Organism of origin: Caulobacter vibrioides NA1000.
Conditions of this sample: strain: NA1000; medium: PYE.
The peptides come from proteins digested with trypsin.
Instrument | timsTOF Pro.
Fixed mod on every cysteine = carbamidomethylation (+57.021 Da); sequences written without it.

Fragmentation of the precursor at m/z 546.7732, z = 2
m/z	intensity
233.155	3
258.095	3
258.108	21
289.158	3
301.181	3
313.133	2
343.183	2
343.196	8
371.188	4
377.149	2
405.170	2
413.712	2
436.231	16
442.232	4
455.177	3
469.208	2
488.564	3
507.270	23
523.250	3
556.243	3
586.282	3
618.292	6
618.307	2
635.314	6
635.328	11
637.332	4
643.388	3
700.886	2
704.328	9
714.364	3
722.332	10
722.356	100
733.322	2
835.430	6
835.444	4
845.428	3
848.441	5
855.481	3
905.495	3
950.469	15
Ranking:
1. AADISQAFGGR, probability 99%
Mods: none
Theoretical neutral mass: 1091.5360 Da
Precursor error: -3.8 ppm
Intensity explained: 67%
Bonds covered: 7 of 10
Organism: Caulobacter vibrioides
Precursor neutral mass: 1091.532 Da
Explained peaks:
m/z 289.158: y3
m/z 436.231: y4
m/z 507.270: y5
m/z 635.328: y6
m/z 722.356: y7
m/z 835.444: y8
m/z 950.469: y9
m/z 258.108: b3
m/z 371.188: b4
m/z 586.282: b6
m/z 618.307: y6-NH3
m/z 343.196: a4